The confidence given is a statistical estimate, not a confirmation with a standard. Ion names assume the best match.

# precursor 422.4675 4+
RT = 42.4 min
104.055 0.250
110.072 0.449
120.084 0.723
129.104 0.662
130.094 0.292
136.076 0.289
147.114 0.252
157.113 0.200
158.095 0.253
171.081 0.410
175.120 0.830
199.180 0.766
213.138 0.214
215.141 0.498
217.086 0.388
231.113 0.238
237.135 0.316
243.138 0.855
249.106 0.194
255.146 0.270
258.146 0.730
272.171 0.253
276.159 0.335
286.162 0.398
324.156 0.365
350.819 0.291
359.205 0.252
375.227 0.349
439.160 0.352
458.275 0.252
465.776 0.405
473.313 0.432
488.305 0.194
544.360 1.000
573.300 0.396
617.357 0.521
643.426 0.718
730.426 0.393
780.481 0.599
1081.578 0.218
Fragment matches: 110.072: immonium H, 120.084: immonium F, 158.095: y1-NH3, 175.120: y1, 217.086: b2, 439.160: internal DGEH, 473.313: y4, 544.360: y5, 643.426: y6, 780.481: y7, 1081.578: y10
Candidate peptides:
1) TDEFLDGEHVAGIKR (confidence 0.99)
PTMs: none
Molecular formula: C73H115N21O25
Theoretical neutral mass: 1685.8373 Da
Precursor error: +2.1 ppm
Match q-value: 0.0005
From protein: Aminopeptidase N (Cgl2426, Q8NMY7)
Measured neutral mass: 1685.841 Da

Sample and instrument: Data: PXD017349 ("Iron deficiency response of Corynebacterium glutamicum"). The specimen is from Corynebacterium glutamicum ATCC 13032. Experimental condition: strain: ATCC 13032; genotype: wild type; material: cells; medium: glucose minimal medium; time: late exponential phase; treatment: regular iron; dose: 36 µM iron. Digestion: trypsin. The spectra were recorded on TripleTOF 6600.